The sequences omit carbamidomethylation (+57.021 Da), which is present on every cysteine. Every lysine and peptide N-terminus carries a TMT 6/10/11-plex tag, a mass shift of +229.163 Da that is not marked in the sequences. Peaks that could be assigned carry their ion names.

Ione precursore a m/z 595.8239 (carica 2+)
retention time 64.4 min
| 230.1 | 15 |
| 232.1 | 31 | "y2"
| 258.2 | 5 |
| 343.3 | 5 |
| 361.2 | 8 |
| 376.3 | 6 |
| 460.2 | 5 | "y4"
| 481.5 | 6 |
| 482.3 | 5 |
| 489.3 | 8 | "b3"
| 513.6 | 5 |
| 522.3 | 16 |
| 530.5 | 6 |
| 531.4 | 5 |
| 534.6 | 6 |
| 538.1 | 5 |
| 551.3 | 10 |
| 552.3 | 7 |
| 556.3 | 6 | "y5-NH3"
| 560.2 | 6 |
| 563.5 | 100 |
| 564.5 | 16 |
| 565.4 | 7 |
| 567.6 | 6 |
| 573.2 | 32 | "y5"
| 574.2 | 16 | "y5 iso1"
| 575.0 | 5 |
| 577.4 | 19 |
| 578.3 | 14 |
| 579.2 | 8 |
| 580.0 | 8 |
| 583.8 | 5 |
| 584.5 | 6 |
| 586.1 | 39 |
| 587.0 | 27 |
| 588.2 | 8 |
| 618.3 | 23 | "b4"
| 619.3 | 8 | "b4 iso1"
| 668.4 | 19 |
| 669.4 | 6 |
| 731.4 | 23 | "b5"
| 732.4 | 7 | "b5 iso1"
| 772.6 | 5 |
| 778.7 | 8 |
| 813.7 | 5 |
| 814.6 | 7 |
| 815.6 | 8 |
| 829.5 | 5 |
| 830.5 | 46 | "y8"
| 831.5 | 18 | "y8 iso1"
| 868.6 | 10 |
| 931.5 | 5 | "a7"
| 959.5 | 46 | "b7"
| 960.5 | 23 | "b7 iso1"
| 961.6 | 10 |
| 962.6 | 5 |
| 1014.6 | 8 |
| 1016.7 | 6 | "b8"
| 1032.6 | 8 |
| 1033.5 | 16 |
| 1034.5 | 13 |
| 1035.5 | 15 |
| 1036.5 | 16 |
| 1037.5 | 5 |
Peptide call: MGAELVEGR
How sure: 99%
Mods: only the fixed ones
Calculated monoisotopic mass: 1189.6328 Da
Bonds covered: 6 of 8
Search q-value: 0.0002
Order taken from the database: G2-A3, V6-E7

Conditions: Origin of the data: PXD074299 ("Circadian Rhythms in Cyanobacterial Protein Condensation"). Sample species: Synechococcus elongatus PCC 7942 = FACHB-805. Sample conditions: strain: PCC 7942; time: dawn; extract: soluble supernatant fraction. The digest was prepared with trypsin. MS/MS on Orbitrap Fusion Lumos, fragmentation by CID. Low-resolution MS/MS; allow 0.5 m/z on fragment masses.